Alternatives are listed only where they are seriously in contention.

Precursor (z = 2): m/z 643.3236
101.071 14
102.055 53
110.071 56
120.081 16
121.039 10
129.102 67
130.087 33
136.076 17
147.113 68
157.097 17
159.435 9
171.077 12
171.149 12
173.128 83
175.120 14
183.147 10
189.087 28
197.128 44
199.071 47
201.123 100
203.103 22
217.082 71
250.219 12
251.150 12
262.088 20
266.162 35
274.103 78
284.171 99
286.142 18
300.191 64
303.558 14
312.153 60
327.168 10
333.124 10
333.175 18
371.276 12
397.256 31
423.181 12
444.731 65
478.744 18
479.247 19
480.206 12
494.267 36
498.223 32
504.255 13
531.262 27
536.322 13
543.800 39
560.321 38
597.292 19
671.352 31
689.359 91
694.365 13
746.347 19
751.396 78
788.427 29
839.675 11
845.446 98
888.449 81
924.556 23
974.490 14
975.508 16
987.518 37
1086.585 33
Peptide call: (-17.03)-QISEGVEYIHK
Conf.: 0.99
Elemental formula: C58H88N14O19
Share of listed intensity explained: 49%
Cleavages seen: 9 of 10
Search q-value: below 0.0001
From protein: Myosin light chain kinase, smooth muscle (MYLK, Q28824)
Taxon: Bos taurus
Measured neutral mass: 1284.633 Da
Order taken from the database: Q1-I2
Identified fragments:
m/z 284.17: y2
m/z 845.45: y7
m/z 689.36: y5
m/z 274.10: int SEG
m/z 147.11: y1
m/z 129.10: y1-H2O
m/z 312.15: b3
m/z 110.07: imm(H)
m/z 102.06: imm(E)
m/z 197.13: a2
m/z 560.32: y4
m/z 266.16: y2-H2O
m/z 130.09: y1-NH3
m/z 498.22: b5
m/z 397.26: y3
m/z 671.35: y5-H2O
m/z 788.43: y6
m/z 531.26: y9(2+)
m/z 479.25: y8-H2O(2+) isotope
m/z 597.29: b6
m/z 478.74: y8-H2O(2+)
m/z 136.08: imm(Y)
m/z 974.49: y8
m/z 101.07: imm(Q)
m/z 480.21: b5-H2O
m/z 423.18: b4-H2O
Likely interfering peptide: TVVVHGFTLGEK (2+, m/z 643.86): b2 201.12, b3 300.19, y3 333.18, b5 536.32, y7 751.40, y8 888.45, y9 987.52, y10 1086.59

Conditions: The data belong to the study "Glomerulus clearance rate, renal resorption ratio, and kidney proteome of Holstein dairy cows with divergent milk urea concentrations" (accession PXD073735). The sample under study is from Bos taurus. Recorded for this sample: strain: German Holstein; material: kidney cortex and medulla; medium: total mixed ration, 15% crude protein. Protease: trypsin. For these measurements the instrument was Q Exactive HF.